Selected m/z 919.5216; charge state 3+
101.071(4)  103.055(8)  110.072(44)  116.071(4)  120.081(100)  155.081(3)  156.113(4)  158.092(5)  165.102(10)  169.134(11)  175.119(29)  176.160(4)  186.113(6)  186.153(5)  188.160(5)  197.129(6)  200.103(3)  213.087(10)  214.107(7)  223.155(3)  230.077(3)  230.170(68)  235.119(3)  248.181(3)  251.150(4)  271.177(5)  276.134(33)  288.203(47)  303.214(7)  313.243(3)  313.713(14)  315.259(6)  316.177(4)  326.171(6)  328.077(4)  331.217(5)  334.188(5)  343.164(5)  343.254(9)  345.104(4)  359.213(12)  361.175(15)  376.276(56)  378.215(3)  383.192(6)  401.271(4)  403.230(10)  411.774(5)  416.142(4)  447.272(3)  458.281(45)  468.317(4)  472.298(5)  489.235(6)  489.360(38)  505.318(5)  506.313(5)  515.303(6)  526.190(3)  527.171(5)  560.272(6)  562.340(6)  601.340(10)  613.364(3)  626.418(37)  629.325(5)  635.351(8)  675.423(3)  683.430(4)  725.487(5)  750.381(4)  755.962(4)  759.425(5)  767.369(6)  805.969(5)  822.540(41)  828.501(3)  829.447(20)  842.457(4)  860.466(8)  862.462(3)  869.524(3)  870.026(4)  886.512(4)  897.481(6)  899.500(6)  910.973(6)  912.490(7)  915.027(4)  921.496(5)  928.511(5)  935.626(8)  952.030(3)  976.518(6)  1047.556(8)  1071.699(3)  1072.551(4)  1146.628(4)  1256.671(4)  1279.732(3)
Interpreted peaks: 120.081 = F immonium, 158.092 = y1-17, 175.119 = y1, 230.170 = tag ion, 326.171 = VPE internal, 331.217 = a1, 359.213 = b1, 403.230 = y2, 472.298 = b2, 601.340 = b3, 629.325 = y4, 683.430 = PLK[TMT6plex]D internal, 805.969 = y11(2+), 829.447 = b5, 915.027 = b12(2+), 928.511 = y7, 976.518 = b6, 1047.556 = b7, 1146.628 = b8
Best candidate: [TMT6plex]-EIELDFAVPLK[TMT6plex]DVTVPEK[Succinyl]R
Conf.: 60%

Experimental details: Sampled organism(s): Mus musculus. Conditions of this sample: strain: C57BL/6 background; material: tibialis anterior muscle; health: mixed: healthy and Duchenne muscular dystrophy models; time: 16 weeks of age; multiplexed genotypes: wild type, mdx, mdx52 (3 mice each); fraction: IEF fraction 21. Protein cleavage by trypsin. Instrument: Q Exactive (fragmentation by HCD).